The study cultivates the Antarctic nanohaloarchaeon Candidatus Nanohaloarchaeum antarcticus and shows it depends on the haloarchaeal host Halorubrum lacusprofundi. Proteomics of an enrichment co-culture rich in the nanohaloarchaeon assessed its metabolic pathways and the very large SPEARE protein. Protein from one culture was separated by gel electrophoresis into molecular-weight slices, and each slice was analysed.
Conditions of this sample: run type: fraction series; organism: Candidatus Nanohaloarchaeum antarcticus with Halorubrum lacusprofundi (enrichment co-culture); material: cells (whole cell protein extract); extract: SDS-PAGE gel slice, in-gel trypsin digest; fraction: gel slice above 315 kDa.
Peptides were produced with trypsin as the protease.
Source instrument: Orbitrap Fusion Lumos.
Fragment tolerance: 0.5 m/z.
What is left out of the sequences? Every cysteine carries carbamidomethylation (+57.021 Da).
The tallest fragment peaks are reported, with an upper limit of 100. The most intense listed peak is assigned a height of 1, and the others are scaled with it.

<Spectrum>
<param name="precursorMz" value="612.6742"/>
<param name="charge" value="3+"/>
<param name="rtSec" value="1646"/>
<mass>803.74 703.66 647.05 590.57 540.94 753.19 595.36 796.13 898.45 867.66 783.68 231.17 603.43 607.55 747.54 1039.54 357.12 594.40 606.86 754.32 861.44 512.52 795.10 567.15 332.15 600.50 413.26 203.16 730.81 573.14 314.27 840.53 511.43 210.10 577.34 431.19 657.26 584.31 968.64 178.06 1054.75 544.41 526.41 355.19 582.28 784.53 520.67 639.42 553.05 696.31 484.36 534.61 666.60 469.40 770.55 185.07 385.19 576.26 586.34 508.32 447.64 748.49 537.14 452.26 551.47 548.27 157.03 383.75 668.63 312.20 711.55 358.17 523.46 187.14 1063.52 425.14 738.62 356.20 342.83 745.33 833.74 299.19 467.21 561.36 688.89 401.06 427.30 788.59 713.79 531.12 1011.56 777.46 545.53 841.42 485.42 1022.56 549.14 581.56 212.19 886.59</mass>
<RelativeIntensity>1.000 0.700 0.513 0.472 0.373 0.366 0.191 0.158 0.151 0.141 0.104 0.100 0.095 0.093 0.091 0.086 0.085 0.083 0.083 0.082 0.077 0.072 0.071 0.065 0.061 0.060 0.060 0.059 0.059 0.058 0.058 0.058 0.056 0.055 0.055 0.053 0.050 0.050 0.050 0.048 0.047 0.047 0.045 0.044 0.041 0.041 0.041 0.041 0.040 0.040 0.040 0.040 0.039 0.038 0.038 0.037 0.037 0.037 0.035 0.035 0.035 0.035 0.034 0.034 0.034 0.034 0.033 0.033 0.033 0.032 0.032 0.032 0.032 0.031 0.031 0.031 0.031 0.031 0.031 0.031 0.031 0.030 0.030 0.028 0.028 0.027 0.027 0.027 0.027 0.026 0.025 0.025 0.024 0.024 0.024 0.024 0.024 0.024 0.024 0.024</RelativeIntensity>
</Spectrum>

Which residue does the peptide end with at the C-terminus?
R = arginine.

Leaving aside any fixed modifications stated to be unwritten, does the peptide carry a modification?
No, nothing to report.

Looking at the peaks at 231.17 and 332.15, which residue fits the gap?
Difference 100.98, in line with threonine (T) (residue mass 101.05).

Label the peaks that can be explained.
- y6, 696.31
- y11^2+, 540.94
- y12^2+, 590.57
- y13^2+, 647.05
- y14^2+, 703.66
- y15^2+, 753.19
- y16^2+, 803.74
- b2, 231.17
- b3, 332.15
- b4, 431.19
- b5, 544.41
- b16^2+, 796.13
- precursor-18^3+, 606.86

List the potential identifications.
* TETVLLVGGGGREHAIAR [very strong]